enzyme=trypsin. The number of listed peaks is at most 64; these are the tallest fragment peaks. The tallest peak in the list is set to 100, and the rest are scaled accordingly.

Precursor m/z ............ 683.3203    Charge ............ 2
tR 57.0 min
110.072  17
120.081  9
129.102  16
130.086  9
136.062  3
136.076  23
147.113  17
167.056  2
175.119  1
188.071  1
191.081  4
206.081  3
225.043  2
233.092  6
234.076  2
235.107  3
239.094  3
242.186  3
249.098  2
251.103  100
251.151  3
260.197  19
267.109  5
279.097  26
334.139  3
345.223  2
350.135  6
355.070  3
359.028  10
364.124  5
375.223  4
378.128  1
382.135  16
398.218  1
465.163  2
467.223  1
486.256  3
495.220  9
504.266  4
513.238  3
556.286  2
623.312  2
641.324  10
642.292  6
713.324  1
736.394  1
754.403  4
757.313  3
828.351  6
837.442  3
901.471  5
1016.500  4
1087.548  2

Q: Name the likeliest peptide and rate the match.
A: DYADFLHEDLK, 0.99

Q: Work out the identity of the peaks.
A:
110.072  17 [immonium H]
120.081  9 [immonium F]
129.102  16 [y1-H2O]
130.086  9 [y1-NH3]
136.062  3 [n/a]
136.076  23 [immonium Y]
147.113  17 [y1]
167.056  2 [n/a]
175.119  1 [n/a]
188.071  1 [n/a]
191.081  4 [n/a]
206.081  3 [n/a]
225.043  2 [n/a]
233.092  6 [n/a]
234.076  2 [n/a]
235.107  3 [internal-YA]
239.094  3 [n/a]
242.186  3 [y2-H2O]
249.098  2 [internal-HE-H2O]
251.103  100 [a2]
251.151  3 [internal-LH]
260.197  19 [y2]
267.109  5 [internal-HE]
279.097  26 [b2]
334.139  3 [internal-ADF]
345.223  2 [n/a]
350.135  6 [b3]
355.070  3 [n/a]
359.028  10 [n/a]
364.124  5 [internal-HED-H2O]
375.223  4 [y3]
378.128  1 [n/a]
382.135  16 [internal-HED]
398.218  1 [internal-FLH]
465.163  2 [b4]
467.223  1 [n/a]
486.256  3 [y4-H2O]
495.220  9 [internal-LHED]
504.266  4 [y4]
513.238  3 [n/a]
556.286  2 [n/a]
623.312  2 [y5-H2O]
641.324  10 [y5]
642.292  6 [n/a]
713.324  1 [n/a]
736.394  1 [y6-H2O]
754.403  4 [y6]
757.313  3 [n/a]
828.351  6 [n/a]
837.442  3 [n/a]
901.471  5 [y7]
1016.500  4 [y8]
1087.548  2 [y9]

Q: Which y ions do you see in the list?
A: y1, y2, y3, y4, y5, y6, y7, y8 and y9.

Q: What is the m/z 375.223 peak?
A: The annotation at m/z 375.223 is y3, which stands for the last 3 residues (DLK), charge 1+.

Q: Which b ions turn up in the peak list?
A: b2, b3 and b4.